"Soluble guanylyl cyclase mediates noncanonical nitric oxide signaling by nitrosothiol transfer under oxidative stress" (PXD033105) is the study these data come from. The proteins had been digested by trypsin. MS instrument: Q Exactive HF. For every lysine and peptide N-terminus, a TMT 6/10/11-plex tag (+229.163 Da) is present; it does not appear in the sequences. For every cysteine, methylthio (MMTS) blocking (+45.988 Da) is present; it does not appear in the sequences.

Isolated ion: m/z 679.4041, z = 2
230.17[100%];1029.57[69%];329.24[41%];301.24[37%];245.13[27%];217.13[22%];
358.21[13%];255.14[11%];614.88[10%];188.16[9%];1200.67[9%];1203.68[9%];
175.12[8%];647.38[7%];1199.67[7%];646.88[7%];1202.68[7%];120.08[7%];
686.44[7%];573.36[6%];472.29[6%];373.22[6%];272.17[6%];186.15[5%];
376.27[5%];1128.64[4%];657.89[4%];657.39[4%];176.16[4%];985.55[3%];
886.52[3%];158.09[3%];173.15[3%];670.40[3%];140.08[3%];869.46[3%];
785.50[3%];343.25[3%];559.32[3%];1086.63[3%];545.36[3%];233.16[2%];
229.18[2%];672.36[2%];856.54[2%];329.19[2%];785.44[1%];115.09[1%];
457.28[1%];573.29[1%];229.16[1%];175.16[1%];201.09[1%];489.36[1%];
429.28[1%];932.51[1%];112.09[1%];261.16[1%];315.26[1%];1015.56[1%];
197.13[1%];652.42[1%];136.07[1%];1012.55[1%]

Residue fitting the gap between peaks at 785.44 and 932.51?
The gap amounts to 147.07; the matching residue is phenylalanine (F) at residue mass 147.07.

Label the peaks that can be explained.
175.12,y1
272.17,y2
373.22,y3
573.29,y5
672.36,y6
785.44,y7
932.51,y8
1029.57,y9
329.24,b1
573.36,b3
686.44,b4
785.50,b5
856.54,b6
1086.63,b8
158.09,y1-NH3
255.14,y2-NH3
301.24,a1
545.36,a3
670.40,precursor-H2O(2+)
201.09,int(AE)
217.13,int(PF-CO)
233.16,int(FL-CO)
245.13,int(PF)
261.16,int(FL)
358.21,int(PFL)
457.28,int(PFLV)
112.09,immonium R-NH3
120.08,immonium F
230.17,cleaved tag

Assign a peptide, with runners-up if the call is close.
VPFLVAETPR
P(correct): 0.99

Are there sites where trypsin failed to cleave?
Zero.

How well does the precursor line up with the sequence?
Against the calculated m/z of 679.4057, the error is -2.3 ppm.

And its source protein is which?
5'-AMP-activated protein kinase catalytic subunit alpha-1 (Prkaa1, Q5EG47, Mus musculus), residues 375 to 384; number of other genes with the same peptide: 1.

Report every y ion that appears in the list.
y1, y2, y3, y5, y6, y7, y8 and y9.